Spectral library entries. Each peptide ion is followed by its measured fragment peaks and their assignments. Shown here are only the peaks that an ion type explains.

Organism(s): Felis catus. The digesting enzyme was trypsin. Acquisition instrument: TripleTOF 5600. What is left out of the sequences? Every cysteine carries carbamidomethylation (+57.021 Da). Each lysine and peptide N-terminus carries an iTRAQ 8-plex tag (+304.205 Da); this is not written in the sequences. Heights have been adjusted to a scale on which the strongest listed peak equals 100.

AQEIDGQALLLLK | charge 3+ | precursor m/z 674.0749
301.1117 16 int. DGQ
376.2481 49 b1
451.3110 100 y1
504.3033 35 b2
564.3976 46 y2
633.3516 67 b3
677.4910 21 y3
746.4388 39 b4
790.5666 17 y4
861.4675 24 b5
1046.5291 41 b7
1117.5819 50 b8
Confidence: 0.99

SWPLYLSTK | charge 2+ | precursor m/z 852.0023
305.2138 10 whole tag
392.2446 25 b1
550.3319 11 a2
578.3313 12 b2
639.3984 8 y3
788.4603 8 b4
915.5584 8 y5
951.5386 9 b5
1125.6853 17 y7
1311.7424 9 y8
1702.9991 100 precursor
Confidence: 0.99

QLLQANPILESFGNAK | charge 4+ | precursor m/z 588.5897
183.1482 44 int. PI-CO
186.0876 12 int. AN
211.1440 22 int. PI
305.2096 26 whole tag
433.2675 100 b1
451.3150 78 y1
453.2679 9 int. PILE
518.3663 12 a2
522.3514 25 y2
546.3497 77 b2
636.3970 8 y3
659.4455 25 b3
676.3962 8 y4-NH3
693.4143 18 y4
787.5021 26 b4
840.4844 9 y5
858.5186 16 b5
972.5753 75 b6
Confidence: 0.99

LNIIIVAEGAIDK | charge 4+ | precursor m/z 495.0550
258.1068 18 int. AEG
305.2119 48 whole tag
418.2862 37 b1
451.3109 79 y1
504.3421 32 a2
532.3361 100 b2
566.3530 23 y2
645.4263 35 b3
758.5019 60 b4
871.5842 32 b5
Confidence: 0.99

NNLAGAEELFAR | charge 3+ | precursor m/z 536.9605
129.0661 9 int. AG
158.0932 6 y1-NH3
175.1192 19 y1
201.0865 5 int. AE
229.1303 7 y2-NH3
241.0825 4 int. EE-H2O
246.1565 6 y2
258.1087 6 int. GAE
259.0932 10 int. EE
330.1309 4 int. AEE
376.1984 8 y3-NH3
387.1530 7 int. GAEE
391.2572 4 a1
393.2254 12 y3
419.2528 59 b1
505.3025 17 a2
506.3102 18 y4
516.2715 7 b2-NH3
533.2952 100 b2
618.3871 8 a3
635.3525 17 y5
646.3829 15 b3
717.4161 4 b4
764.3992 14 y6
774.4421 6 b5
835.4334 4 y7
892.4528 36 y8
963.4919 22 y9
Confidence: 0.99